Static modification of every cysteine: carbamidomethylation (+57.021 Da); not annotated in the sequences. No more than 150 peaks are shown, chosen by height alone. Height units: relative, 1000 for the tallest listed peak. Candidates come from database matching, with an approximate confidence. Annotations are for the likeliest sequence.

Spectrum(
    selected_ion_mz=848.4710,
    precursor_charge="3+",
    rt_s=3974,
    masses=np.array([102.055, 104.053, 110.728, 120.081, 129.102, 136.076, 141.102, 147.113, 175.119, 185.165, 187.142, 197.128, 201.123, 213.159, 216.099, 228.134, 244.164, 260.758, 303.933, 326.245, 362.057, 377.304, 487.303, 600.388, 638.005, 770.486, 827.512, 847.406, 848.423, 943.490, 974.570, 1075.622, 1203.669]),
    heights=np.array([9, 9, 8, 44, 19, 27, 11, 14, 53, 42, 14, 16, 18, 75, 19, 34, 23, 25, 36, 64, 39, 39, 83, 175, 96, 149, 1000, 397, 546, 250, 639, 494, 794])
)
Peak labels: 104.053 Imm-M, 120.081 Imm-F, 175.119 y1, 185.165 a2, 213.159 b2, 228.134 int GGI, 326.245 b3, 487.303 y4, 600.388 y5, 770.486 y7, 827.512 y8, 974.570 y9, 1075.622 y10, 1203.669 y12
Candidate: VLIVGGGIANMTDVGATFGGIIQALR (90%)
Mods: none | Error: -1.2 ppm | Intensity explained: 69% | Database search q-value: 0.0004 | Protein match: ATP citrate synthase (PPAR00522_LOCUS18302, A0A6U0YAY1) | Residues: 354-379 | Observed mass: 2542.391 Da

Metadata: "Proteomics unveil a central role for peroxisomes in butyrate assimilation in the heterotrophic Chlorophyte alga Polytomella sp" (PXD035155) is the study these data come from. The sample was prepared from Polytomella sp. SAG 198.80. Experimental condition: strain: SAG 198.80; material: cells; medium: HBP medium with butyrate (1 gC/L); time: exponential growth phase. Proteins were proteolysed with trypsin. Instrument used: Q Exactive HF.